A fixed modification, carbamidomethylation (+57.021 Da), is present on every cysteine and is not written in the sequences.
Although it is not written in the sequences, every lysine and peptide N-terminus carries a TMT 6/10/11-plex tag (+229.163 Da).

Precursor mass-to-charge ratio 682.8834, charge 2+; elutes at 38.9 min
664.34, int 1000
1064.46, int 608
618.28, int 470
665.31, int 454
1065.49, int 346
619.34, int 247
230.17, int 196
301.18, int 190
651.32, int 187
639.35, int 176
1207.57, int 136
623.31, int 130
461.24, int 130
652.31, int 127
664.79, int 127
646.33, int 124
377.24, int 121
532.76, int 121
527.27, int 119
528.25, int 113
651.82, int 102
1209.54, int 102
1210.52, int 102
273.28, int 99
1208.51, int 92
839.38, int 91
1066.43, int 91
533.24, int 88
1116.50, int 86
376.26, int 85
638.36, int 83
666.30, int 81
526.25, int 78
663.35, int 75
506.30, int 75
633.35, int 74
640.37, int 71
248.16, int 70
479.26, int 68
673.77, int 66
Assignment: APQHAQQSIR
Assignment confidence: 0.90
PTMs: only the fixed ones
Chemical formula: C55[13C]4H98N19[15N]O17
Precursor mass error: -0.1 ppm
Explained intensity: 26%
Measured neutral mass: 1363.752 Da
Assigned peaks: 273.28 (a1), 301.18 (b1), 526.25 (b3), 532.76 (y9^2), 646.33 (b4-17), 663.35 (b4), 673.77 (parent-18^2), 839.38 (y7), 1064.46 (y9), 1065.49 (y9 M+1)

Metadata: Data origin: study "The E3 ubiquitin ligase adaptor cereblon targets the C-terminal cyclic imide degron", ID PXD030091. The study covers Homo sapiens and Bos taurus. Recorded for this sample: strain: HEK293T; material: cultured cells; extract: tryptic peptides, high-pH reversed-phase fraction; fraction: 8. Digestion was done with trypsin. Recorded with CID fragmentation (instrument: Orbitrap Fusion Lumos). The fragment scans are low resolution (about ±0.5 m/z).